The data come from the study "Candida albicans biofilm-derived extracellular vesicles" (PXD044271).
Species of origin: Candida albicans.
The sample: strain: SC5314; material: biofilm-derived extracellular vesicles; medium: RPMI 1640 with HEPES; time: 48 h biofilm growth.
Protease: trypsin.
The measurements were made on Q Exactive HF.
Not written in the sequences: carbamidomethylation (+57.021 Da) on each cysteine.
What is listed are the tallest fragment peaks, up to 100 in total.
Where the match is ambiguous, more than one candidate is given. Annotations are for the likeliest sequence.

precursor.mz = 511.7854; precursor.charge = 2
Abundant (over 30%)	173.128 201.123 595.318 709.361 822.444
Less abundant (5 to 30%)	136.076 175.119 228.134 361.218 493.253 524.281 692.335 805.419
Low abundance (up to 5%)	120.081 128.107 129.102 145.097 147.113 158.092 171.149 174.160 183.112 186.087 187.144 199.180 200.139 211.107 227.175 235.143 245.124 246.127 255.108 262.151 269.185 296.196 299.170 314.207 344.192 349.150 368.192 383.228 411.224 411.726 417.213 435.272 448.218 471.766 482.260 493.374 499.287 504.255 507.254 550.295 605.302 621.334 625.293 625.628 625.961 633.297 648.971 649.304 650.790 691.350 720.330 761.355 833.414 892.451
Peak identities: 175.12: y1, 262.15: y2, 361.22: y3, 524.28: y4, 595.32: y5, 709.36: y6, 822.44: y7, 411.73: y7^2+, 201.12: b2, 314.21: b3, 499.29: b5, 158.09: y1-NH3, 245.12: y2-NH3, 344.19: y3-NH3, 507.25: y4-NH3, 691.35: y6-H2O, 692.34: y6-NH3, 805.42: y7-NH3, 183.11: b2-H2O, 296.20: b3-H2O, 411.22: b4-NH3, 482.26: b5-NH3, 173.13: a2, 186.09: int(NA), 199.18: int(LI-CO), 200.14: int(IN-CO), 227.18: int(LI), 228.13: int(IN), 299.17: int(INA), 349.15: int(NAY), 448.22: int(NAYV), 136.08: Y immonium
Rank 1: SLINAYVSR (confidence 0.99)
Modified residues: none; Molecular formula: C45H75N13O14; Calculated monoisotopic mass: 1021.5556 Da; Error: +0.6 ppm; Bond coverage: 7 of 8; Source protein: Type I sorting receptor (PEP1, A0A1D8PFH5); Protein positions: 14-22; Protein's organism: Candida albicans; Order taken from the database: S1-L2